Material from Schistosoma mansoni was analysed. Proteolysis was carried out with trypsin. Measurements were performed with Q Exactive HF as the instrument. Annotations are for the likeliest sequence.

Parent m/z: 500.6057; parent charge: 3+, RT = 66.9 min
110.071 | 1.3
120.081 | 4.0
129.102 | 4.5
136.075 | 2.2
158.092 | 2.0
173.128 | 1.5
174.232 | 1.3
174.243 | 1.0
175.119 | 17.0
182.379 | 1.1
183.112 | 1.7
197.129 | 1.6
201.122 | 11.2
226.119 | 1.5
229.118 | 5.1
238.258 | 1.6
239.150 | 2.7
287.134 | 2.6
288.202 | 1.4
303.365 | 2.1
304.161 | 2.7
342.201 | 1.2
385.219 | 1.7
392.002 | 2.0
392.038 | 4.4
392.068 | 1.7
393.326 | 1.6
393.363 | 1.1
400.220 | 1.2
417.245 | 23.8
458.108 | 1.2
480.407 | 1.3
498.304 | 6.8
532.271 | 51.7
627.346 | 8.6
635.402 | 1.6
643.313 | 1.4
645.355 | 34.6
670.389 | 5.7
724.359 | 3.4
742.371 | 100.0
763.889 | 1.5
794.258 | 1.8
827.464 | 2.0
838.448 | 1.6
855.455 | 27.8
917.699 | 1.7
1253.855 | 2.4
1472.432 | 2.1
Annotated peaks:
  120.081 b_2-NH3++
  158.092 y_1-NH3
  175.119 y_1
  201.122 DL-CO internal
  229.118 DL internal
  239.150 b_2-NH3
  287.134 y_2-NH3
  304.161 y_2
  342.201 DLL internal
  385.219 b_3
  400.220 y_3-NH3
  417.245 y_3
  498.304 b_4
  532.271 y_4
  627.346 b_5
  645.355 y_5
  724.359 b_6-H2O
  742.371 b_6
  827.464 a_7
  855.455 b_7
Candidate peptides:
- VRELEDLLDLER | almost certain
PTMs: none
Elemental formula: C64H110N18O23
Precursor error: -2.6 ppm
Explained intensity: 85%
Bond coverage: 9 of 11
Order not shown by the fragments: V1-E3